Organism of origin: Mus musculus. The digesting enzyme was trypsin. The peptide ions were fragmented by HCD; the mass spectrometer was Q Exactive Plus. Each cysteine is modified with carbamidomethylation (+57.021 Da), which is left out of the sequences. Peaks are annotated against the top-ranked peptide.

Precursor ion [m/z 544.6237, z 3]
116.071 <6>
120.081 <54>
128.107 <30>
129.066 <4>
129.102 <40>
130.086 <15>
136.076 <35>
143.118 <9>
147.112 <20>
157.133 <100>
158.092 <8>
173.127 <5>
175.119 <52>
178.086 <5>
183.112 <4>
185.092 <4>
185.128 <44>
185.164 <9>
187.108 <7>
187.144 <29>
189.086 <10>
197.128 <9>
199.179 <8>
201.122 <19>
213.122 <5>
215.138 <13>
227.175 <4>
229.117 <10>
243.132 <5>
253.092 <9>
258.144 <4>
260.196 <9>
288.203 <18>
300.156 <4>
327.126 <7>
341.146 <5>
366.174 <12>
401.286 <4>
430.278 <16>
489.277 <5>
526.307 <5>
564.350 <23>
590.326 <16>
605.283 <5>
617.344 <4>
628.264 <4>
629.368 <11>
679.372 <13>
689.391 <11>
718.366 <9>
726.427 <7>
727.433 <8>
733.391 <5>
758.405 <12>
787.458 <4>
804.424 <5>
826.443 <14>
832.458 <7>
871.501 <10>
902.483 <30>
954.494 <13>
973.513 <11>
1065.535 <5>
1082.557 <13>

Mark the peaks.
175.119 is y1, 288.203 is y2, 401.286 is y3, 564.350 is y4, 679.372 is y5, 826.443 is y6, 954.494 is y7, 1082.557 is y8, 185.128 is b2, 158.092 is y1-NH3, 1065.535 is y8-NH3, 157.133 is a2, 199.179 is int IL-CO, 201.122 is int LD-CO, 227.175 is int IL, 229.117 is int LD, 253.092 is int DH, 366.174 is int LDH, 120.081 is imm. F, 136.076 is imm. Y

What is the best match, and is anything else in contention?
AILDHQQFDYIIR
P(correct): 0.99
Other contenders: none in contention

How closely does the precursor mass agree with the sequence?
Compared with the calculated m/z (544.6229), the error amounts to +1.5 ppm.

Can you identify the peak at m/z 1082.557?
The ion observed at m/z 1082.557 is y8. It represents the last 8 residues (QQFDYIIR), charge 1+.

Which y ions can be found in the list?
y1, y2, y3, y4, y5, y6, y7 and y8.

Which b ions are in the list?
b2.